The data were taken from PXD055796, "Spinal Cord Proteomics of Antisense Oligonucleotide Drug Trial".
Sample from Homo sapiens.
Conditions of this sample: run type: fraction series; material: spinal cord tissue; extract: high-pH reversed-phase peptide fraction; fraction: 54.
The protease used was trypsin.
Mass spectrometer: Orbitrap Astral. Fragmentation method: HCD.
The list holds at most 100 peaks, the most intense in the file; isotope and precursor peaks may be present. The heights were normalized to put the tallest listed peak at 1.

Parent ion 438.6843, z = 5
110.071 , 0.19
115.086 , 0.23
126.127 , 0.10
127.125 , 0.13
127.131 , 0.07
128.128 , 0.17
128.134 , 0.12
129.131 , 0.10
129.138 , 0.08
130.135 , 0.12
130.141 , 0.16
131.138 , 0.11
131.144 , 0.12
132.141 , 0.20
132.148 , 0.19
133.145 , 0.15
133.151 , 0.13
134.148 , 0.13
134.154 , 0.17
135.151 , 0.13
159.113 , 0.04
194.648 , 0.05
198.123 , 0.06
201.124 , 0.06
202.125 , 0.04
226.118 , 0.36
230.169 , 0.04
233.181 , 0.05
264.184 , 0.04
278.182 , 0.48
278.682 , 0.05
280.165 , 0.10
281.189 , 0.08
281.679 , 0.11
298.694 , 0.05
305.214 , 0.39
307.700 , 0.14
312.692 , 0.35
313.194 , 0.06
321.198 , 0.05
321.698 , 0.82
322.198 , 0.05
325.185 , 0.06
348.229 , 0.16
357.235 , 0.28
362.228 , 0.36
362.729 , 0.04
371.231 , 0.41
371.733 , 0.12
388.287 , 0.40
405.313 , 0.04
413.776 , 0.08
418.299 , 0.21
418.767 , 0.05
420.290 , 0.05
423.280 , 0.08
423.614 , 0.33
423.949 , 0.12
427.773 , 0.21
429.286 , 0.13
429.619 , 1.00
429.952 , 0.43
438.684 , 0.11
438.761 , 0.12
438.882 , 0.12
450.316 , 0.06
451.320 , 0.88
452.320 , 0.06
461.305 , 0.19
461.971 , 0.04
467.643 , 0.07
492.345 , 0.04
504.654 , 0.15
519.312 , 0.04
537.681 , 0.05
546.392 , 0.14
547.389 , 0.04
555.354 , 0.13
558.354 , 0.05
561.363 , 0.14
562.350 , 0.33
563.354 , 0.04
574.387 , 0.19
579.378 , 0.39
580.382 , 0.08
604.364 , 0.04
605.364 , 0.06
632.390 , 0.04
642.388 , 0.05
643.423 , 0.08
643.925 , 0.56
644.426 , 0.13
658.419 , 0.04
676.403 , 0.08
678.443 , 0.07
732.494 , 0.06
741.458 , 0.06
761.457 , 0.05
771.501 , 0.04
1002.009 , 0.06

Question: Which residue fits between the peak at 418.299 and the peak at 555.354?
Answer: The difference is 137.055, which corresponds to histidine (H), residue mass 137.059.

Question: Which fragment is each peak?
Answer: 451.320 (y1+ +K[+304.2071]) | 579.378 (y2+ +Q) | 678.443 (y3+ +V) | 418.299 (b1+ +[+304.2071]-L) | 555.354 (b2+ +H) | 278.182 (b2++) | 642.388 (b3+ +S) | 321.698 (b3++) | 741.458 (b4+ +V) | 371.231 (b4++) | 427.773 (b5++ +L) | 643.925 (b6++ +K[+304.2071]) | 429.619 (b6+++) | 461.971 (b7+++ +P) | 504.654 (b8+++ +Q) | 537.681 (b9+++ +V) | 561.363 (y2-H2O+) | 562.350 (y2-NH3+) | 281.679 (y2-NH3++) | 312.692 (b3-H2O++) | 362.228 (b4-H2O++) | 418.767 (b5-H2O++) | 438.684 (parent^5) | 198.123 (int PQ-CO) | 226.118 (int PQ) | 325.185 (int PQV) | 546.392 (int LK[+304.2071]) | 658.419 (int K[+304.2071]PQ) | 732.494 (int SVLK[+304.2071]) | 771.501 (int LK[+304.2071]PQ) | 110.071 (immonium H) | 305.214 (whole tag) | 126.127 (reporter ion) | 127.125 (reporter ion) | 127.131 (reporter ion) | 128.128 (reporter ion) | 128.134 (reporter ion) | 129.131 (reporter ion) | 129.138 (reporter ion) | 130.135 (reporter ion) | 130.141 (reporter ion) | 131.138 (reporter ion) | 131.144 (reporter ion) | 132.141 (reporter ion) | 132.148 (reporter ion) | 133.145 (reporter ion) | 133.151 (reporter ion) | 134.148 (reporter ion) | 134.154 (reporter ion) | 135.151 (reporter ion) | 278.682 (b2++ isotope) | 313.194 (b3-H2O++ isotope) | 322.198 (b3++ isotope) | 362.729 (b4-H2O++ isotope) | 371.733 (b4++ isotope) | 429.952 (b6+++ isotope) | 438.882 (parent^5 isotope) | 452.320 (y1+ isotope) | 563.354 (y2-NH3+ isotope) | 580.382 (y2+ isotope) | 644.426 (b6++ isotope)

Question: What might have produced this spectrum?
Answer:
#1 [+304.2071]-LHSVLK[+304.2071]PQVQK[+304.2071] (99%)

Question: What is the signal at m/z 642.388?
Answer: It is b3+ at m/z 642.388: the first 3 residues (LHS), charge 1+.

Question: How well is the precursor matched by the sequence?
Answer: Compared with the calculated m/z (438.6848), the error amounts to -1.2 ppm.

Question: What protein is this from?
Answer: Synaptojanin-1 (SYNJ1, O43426), residues 347 to 357.

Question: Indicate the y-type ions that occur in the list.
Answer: y1, y2 and y3.